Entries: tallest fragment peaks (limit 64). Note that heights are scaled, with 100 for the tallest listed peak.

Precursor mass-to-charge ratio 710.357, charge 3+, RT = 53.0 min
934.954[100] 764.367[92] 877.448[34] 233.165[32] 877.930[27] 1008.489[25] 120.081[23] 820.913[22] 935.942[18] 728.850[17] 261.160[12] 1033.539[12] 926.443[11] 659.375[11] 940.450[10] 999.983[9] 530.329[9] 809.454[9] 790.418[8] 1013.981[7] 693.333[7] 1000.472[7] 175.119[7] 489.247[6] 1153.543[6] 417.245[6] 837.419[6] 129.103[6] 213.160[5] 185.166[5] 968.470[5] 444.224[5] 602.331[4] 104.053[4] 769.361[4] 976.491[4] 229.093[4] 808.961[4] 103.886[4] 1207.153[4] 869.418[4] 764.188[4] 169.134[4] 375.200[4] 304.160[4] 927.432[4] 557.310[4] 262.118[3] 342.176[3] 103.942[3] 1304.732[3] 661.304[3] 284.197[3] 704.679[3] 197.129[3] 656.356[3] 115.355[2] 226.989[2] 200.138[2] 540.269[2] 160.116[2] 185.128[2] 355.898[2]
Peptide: no reliable match
Precursor neutral mass: 2128.049 Da

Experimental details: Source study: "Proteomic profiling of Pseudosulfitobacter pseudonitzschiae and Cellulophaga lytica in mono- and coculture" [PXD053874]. Species in the dataset: Cellulophaga lytica and Pseudosulfitobacter pseudonitzschiae. Cells harvested from RMAR agar plates, lysed in SDS/DTT buffer by sonication, digested using protein aggregation capture on microparticles; nano-LC (nLC1000) Orbitrap Exploris 480 data-dependent MS/MS, label-free quantification with MaxQuant. Sample conditions: material: cells from agar colonies; medium: RMAR agar (1.2% agar). Cleaved with trypsin. Mass spectrometer Orbitrap Exploris 480, fragmentation HCD.